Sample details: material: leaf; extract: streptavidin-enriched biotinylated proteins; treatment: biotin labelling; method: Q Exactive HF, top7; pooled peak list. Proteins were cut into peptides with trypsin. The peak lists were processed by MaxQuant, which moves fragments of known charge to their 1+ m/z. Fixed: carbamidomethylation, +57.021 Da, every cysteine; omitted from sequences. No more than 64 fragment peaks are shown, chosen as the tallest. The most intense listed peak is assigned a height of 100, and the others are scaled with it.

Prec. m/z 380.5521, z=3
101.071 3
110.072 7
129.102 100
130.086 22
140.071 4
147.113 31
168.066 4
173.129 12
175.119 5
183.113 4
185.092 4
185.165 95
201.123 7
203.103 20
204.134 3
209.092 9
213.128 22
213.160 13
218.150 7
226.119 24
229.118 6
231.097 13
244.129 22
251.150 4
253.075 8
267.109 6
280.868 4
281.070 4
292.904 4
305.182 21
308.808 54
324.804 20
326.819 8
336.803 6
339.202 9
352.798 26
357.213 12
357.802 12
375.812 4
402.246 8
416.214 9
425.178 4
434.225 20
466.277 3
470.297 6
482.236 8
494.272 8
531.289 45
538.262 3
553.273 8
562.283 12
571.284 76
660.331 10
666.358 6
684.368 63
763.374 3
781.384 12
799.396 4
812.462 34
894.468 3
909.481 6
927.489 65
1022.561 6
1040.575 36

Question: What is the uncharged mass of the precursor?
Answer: By the relation M = (m/z − 1.00728) × 3, M is 1138.634 Da.

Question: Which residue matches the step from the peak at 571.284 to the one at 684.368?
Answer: A difference of 113.084 is observed; it matches leucine or isoleucine (L/I), residue mass 113.084.

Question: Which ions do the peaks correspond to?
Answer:
147.113 → y1
218.150 → y2
305.182 → y3
434.225 → y4
571.284 → y5
684.368 → y6
812.462 → y7
927.489 → y8
1040.575 → y9
213.160 → b2
129.102 → y1-H2O
130.086 → y1-NH3
201.123 → y2-NH3
416.214 → y4-H2O
553.273 → y5-H2O
666.358 → y6-H2O
909.481 → y8-H2O
1022.561 → y9-H2O
185.165 → a2
229.118 → internal ID
244.129 → internal DK
251.150 → internal IH
267.109 → internal HE
357.213 → internal IDK
425.178 → internal HESA
470.297 → internal IDKI
494.272 → internal DKIH
110.072 → imm H

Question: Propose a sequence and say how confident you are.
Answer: VIDKIHESAK (prob. 99%)